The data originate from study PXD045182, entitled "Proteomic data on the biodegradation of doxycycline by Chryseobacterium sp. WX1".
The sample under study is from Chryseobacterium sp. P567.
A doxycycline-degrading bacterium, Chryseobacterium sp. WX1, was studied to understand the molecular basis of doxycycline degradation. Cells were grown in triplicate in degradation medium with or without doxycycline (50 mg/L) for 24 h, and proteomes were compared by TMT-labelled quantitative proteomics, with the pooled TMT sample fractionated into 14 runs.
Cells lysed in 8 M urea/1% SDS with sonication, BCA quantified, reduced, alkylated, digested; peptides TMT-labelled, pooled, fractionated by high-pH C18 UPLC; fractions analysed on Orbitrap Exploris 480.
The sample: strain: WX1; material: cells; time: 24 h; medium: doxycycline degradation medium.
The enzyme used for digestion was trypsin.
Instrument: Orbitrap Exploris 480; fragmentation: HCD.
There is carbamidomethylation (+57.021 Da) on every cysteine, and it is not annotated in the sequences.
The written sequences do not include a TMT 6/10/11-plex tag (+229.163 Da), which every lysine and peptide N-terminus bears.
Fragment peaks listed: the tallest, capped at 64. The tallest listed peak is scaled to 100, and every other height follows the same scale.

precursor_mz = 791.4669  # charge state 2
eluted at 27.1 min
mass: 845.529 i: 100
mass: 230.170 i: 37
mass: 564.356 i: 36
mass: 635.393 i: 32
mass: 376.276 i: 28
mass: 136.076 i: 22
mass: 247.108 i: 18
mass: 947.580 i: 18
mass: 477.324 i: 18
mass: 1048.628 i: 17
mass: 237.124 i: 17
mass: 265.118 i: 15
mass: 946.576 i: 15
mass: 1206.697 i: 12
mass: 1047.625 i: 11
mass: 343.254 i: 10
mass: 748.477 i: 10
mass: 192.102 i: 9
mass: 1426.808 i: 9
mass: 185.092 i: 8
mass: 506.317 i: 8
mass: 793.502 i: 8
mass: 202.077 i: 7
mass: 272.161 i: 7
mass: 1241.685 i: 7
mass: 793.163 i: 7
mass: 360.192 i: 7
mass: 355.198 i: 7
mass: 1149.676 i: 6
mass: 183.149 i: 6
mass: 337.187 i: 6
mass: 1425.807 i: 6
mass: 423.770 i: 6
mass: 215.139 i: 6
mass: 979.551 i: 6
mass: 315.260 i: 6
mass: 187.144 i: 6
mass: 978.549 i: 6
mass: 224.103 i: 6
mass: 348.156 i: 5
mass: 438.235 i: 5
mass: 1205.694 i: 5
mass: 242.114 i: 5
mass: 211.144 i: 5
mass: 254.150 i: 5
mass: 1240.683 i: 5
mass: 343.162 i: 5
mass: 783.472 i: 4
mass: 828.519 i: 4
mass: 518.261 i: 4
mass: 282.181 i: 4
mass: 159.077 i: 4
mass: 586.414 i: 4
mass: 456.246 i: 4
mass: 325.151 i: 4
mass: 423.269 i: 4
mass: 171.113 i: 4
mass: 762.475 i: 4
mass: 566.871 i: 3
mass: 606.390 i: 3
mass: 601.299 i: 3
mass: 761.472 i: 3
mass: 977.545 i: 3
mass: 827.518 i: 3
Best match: IYVSEGQTVK (highly likely, 85%)
Modifications: only the fixed ones
Calculated mass: 1580.9180 Da
Precursor error: +0.8 ppm
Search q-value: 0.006
Order not fixed by the main ion series: S4-E5, G6-V9
Fragment matches: Imm-Y 136.076 | tag ion 230.170 | a1 315.260 | b1 343.254 | y1 376.276 | b2 506.317 | y5 761.472 | y7 977.545